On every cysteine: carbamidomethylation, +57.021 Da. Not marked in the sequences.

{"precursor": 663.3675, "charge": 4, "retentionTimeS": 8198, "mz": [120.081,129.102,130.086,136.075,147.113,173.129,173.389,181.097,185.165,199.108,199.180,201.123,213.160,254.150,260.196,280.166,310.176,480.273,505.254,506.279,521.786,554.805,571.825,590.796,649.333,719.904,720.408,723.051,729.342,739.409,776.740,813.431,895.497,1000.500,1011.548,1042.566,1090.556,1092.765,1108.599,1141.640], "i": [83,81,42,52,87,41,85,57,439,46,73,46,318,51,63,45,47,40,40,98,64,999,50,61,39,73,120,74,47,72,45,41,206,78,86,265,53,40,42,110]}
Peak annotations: imm. F (120.081), y1-H2O (129.102), y1-NH3 (130.086), y1 (147.113), IS-CO internal (173.129), TP-H2O internal (181.097), a2 (185.165), TP internal (199.108), IS internal (201.123), b2 (213.160), y2 (260.196), y7^3+ (280.166), y13^3+ (480.273), y9^2+ (521.786), y13^2+ (719.904), y13^2+ 13C (720.408), y20^3+ (723.051), y6 (739.409), y23^3+ (813.431), y8 (895.497), y9 (1042.566), y10 (1141.640)
Rank 1: VLISAPAKDDTTPTVVFGVNHDILK (fairly high)
Monoisotopic mass: 2649.4378 Da | Error: +1.2 ppm | Intensity explained: 55% | Neutral mass: 2649.441 Da | Residues whose order the peaks leave open: V1-L2, I3-A5, P6-T12, P13-V15, N20-I23

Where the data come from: Experimental condition: organism: human gut microbiota; material: fecal microbes (stool). Proteolysis was carried out with trypsin. Instrument: Orbitrap Fusion; fragmentation: HCD.